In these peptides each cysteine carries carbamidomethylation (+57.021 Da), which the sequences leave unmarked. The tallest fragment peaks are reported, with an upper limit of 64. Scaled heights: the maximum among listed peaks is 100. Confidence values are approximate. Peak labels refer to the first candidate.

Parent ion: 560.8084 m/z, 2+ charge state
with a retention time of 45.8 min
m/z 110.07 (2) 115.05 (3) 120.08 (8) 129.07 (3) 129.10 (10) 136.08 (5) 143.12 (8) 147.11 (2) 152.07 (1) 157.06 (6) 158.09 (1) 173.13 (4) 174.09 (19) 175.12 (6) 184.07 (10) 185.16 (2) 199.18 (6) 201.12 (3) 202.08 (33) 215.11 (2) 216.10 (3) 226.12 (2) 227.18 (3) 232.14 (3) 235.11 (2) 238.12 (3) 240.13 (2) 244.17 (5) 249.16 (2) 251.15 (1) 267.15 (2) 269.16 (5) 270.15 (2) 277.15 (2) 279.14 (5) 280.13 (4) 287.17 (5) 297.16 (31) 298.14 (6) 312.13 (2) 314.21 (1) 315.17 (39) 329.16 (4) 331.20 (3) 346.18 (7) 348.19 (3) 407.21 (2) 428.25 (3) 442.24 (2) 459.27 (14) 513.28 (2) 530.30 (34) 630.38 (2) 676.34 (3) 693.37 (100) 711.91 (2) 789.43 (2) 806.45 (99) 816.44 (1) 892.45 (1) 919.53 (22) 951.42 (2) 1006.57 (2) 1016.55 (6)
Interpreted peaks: 175.12 y1 +R | 232.14 y2 +G | 346.18 y3 +N | 459.27 y4 +L | 530.30 y5 +A | 693.37 y6 +Y | 806.45 y7 +I | 919.53 y8 +I | 1006.57 y9 +S | 202.08 b2 +NS | 315.17 b3 +I | 428.25 b4 +I | 158.09 y1-NH3 | 215.11 y2-NH3 | 329.16 y3-NH3 | 442.24 y4-NH3 | 513.28 y5-NH3 | 676.34 y6-NH3 | 789.43 y7-NH3 | 184.07 b2-H2O | 297.16 b3-H2O | 298.14 b3-NH3 | 174.09 a2 | 287.17 a3 | 173.13 SI-CO internal | 199.18 II-CO internal | 201.12 SI internal | 227.18 II internal | 235.11 YA internal | 249.16 IY-CO internal | 277.15 IY internal | 314.21 SII internal | 348.19 IYA internal | 136.08 Y immonium
What it could be:
1. NSIIYALNGR, very strong
Molecular formula: C49H81N15O15; Explained intensity: 83%; Backbone bonds with an ion: 9 of 9; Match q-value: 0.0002; Termini: one end was not made by the enzyme

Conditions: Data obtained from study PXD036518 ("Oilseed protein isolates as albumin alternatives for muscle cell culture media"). Sample details: organism: Glycine max; material: soybean protein isolate; extract: alkaline extraction, acid precipitation, soluble at pH 7.2, ultrafiltration 3 kDa. Protein digestion was performed with trypsin. The peptide ions were fragmented by HCD; the mass spectrometer was Orbitrap Exploris 480.